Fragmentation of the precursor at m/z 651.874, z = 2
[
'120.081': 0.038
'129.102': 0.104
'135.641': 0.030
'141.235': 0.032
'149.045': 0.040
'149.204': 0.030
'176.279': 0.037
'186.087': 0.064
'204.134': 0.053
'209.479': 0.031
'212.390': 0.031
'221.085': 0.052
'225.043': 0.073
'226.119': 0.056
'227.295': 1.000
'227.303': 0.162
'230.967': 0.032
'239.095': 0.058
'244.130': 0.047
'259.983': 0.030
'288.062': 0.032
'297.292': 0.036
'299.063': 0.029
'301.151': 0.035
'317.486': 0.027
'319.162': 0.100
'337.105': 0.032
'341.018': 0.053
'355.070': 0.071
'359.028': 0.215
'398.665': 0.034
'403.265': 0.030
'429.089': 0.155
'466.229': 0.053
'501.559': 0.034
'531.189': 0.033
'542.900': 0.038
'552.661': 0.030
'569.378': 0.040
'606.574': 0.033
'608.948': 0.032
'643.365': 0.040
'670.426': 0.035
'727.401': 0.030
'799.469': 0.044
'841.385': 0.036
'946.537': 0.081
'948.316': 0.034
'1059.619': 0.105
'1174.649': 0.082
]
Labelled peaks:
1059.619: y9
129.102: y1-H2O
1174.649: y10
946.537: y8
226.119: b2-H2O
244.130: b2
643.365: p-NH3²⁺
ID: KDINYVNPVIK (65%) or anything else (35%)

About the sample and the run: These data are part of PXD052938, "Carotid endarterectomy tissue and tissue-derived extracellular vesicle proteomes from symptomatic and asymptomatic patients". Sample from Homo sapiens. Proteins were proteolysed with trypsin. Instrument: Orbitrap Exploris 480, HCD.